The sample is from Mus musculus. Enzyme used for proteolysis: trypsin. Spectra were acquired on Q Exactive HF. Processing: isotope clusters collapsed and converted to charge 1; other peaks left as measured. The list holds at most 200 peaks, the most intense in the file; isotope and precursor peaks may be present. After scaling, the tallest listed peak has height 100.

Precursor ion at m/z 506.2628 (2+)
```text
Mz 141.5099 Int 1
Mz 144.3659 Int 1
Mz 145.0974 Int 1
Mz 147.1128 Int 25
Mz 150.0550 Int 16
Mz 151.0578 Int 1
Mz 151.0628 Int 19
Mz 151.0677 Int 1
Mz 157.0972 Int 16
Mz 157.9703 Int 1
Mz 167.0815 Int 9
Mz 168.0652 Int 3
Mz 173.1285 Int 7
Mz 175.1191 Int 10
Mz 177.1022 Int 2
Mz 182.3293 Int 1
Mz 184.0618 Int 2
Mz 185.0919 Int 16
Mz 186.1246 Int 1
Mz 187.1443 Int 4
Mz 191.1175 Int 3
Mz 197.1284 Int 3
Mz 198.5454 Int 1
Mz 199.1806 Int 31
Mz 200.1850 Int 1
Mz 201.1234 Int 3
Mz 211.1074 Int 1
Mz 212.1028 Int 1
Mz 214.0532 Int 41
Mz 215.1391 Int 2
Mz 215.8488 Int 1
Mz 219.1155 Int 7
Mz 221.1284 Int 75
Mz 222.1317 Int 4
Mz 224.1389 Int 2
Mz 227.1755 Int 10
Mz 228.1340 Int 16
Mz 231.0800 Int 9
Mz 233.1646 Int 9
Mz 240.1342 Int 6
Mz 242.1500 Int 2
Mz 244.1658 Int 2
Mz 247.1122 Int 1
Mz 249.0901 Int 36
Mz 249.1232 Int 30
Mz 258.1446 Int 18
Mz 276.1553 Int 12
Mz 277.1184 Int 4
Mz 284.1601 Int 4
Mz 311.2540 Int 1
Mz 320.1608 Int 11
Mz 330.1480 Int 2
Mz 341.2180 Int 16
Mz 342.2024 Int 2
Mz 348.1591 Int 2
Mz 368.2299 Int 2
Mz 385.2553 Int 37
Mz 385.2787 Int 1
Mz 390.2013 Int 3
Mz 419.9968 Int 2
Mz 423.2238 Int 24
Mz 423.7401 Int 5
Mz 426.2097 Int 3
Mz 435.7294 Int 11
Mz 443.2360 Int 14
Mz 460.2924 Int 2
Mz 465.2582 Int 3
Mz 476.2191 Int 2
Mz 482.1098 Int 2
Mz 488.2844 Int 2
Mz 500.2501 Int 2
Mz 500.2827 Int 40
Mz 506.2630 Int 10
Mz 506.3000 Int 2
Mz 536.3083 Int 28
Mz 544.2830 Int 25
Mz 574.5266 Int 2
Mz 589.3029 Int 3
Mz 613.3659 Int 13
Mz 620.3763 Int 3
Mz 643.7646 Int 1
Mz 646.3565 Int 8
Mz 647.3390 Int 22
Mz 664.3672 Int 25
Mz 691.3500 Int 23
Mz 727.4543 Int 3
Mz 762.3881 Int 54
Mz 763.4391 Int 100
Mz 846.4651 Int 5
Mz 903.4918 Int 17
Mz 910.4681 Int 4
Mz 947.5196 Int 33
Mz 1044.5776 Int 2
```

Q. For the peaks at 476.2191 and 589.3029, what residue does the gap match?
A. It works out to 113.0838, which fits leucine or isoleucine (L/I) (residue mass 113.0841).

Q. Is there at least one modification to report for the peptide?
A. Yes, as follows: oxidation on M2.

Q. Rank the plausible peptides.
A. TM[+15.9949]VQLFEK
Probability: 99%

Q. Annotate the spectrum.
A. y1 147.11; b2-CH4SO 185.09; b2-H2O 231.08; b2 249.09; y2-H2O 258.14; y2 276.16; b3-CH4SO 284.16; a3 320.16; b3-H2O 330.15; VQL internal 341.22; b3 348.16; LFE internal 390.20; y3 423.22; b4 476.22; VQLF internal 488.28; prec 2+ 506.26; y4 536.31; b5 589.30; y5-H2O 646.36; y5-NH3 647.34; y5 664.37; y6 763.44; y7 910.47

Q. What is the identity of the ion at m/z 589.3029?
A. The identity of the m/z 589.3029 peak is b5: the first 5 residues (TMVQL), charge 1+.

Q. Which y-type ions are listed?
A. y1, y2, y3, y4, y5, y6 and y7.

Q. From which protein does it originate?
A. Signal recognition particle receptor subunit alpha (Srpra, Q9DBG7), residues 483 to 490.